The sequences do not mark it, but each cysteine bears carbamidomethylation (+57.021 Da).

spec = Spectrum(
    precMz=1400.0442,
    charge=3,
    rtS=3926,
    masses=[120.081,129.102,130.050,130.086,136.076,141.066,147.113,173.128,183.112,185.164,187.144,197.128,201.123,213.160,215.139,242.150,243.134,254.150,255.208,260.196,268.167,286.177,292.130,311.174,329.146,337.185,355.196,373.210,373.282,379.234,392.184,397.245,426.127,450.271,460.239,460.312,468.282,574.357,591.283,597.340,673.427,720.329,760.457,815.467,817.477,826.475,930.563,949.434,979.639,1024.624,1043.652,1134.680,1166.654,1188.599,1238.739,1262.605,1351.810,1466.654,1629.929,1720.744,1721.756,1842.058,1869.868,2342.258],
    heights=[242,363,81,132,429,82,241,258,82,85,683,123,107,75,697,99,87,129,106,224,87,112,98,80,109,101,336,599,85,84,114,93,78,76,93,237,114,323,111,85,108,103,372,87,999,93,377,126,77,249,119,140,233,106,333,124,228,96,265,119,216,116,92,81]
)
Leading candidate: GTEVLAVRVVTLLYDLVTEKMFAEEEAELTQEMSPEK (high, 90%)
Mods: none; Formula: C185H301N43O63S2; Matched intensity: 39%; Protein match: Nucleotide exchange factor SIL1 (SIL1, Q9H173); Protein's organism: Homo sapiens; Order taken from the database: G1-R8, T11-L12, Y14-D15, L16-V17, T18-F22, A23-E26, A27-L29, T30-Q31, P35-E36
Interpreted peaks: 120.081 imm F, 129.102 y1-H2O, 130.086 y1-NH3, 136.076 imm Y, 141.066 b2-H2O, 147.113 y1, 355.196 y3-H2O, 373.210 y3, 392.184 int LYD, 460.239 y4, 591.283 y5, 720.329 y6, 815.467 b15^2+, 826.475 b8, 949.434 y8, 1024.624 b10, 1238.739 b12, 1262.605 y11, 1351.810 b13, 1629.929 b15, 1720.744 y15, 1721.756 y15 isotope, 1842.058 b17

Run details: The sample under study is from Homo sapiens. Protease for the digest: trypsin. Fragmented using HCD.